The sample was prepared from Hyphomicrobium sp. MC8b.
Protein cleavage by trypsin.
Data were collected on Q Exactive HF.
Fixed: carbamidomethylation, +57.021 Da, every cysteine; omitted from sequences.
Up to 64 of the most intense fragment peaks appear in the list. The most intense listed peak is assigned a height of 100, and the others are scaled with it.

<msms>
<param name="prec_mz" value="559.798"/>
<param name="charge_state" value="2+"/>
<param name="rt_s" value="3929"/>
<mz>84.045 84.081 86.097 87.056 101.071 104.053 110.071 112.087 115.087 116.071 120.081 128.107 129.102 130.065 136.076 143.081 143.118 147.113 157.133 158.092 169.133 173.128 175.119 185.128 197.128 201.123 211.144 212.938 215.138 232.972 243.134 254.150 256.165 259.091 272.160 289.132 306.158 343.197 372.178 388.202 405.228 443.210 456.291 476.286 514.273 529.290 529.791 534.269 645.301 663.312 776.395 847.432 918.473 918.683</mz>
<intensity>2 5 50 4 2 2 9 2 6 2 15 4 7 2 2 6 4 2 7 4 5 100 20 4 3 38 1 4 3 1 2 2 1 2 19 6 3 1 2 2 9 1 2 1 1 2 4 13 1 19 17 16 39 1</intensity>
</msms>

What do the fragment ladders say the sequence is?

For precursor m/z 559.798 and charge 2+: neutral mass 1117.581 Da.

Start at 19.018 (water plus a proton) and follow the y series from the C-terminus:
y1 175.119: +156.101 = R
y2 306.158: +131.039 = M
y3 405.228: +99.070 = V
y4 534.269: +129.041 = E
y5 663.312: +129.043 = E
y6 776.395: +113.083 = L/I
y7 847.432: +71.037 = A
y8 918.473: +71.041 = A
Going from the last y ion to the whole peptide (MH+): 200.12 = perhaps L/I + S, or T + V (order unknown)

b ladder (N-terminus first), start = proton (1.007):
b2 201.123: +200.116 = perhaps L/I + S, or T + V (order unknown)
b3 272.160: +71.037 = A
b4 343.197: +71.037 = A

Sequence with mass gaps: [200.116]AALEEVMR. Leu and Ile weigh the same, so both are written L.

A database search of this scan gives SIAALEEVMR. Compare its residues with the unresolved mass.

- SI: calculated 200.116, observed 200.116
Its calculated mass is 1117.580 Da, and the precursor gives 1117.581.

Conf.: high
Ion assignments: 84.045 imm(E-H2O), 86.097 imm(L/I), 104.053 imm(M), 112.087 imm(R-NH3), 115.087 AA-CO internal, 143.081 AA internal, 157.133 IA-CO internal, 158.092 y1-NH3, 173.128 a2, 175.119 y1, 185.128 IA internal, 201.123 b2, 215.138 LE-CO internal, 243.134 LE internal, 254.150 b3-H2O, 256.165 IAA internal, 259.091 EE internal, 272.160 b3, 289.132 y2-NH3, 306.158 y2, 343.197 b4, 372.178 LEE internal, 388.202 y3-NH3, 405.228 y3, 443.210 ALEE internal, 534.269 y4, 645.301 y5-H2O, 663.312 y5, 776.395 y6, 847.432 y7, 918.473 y8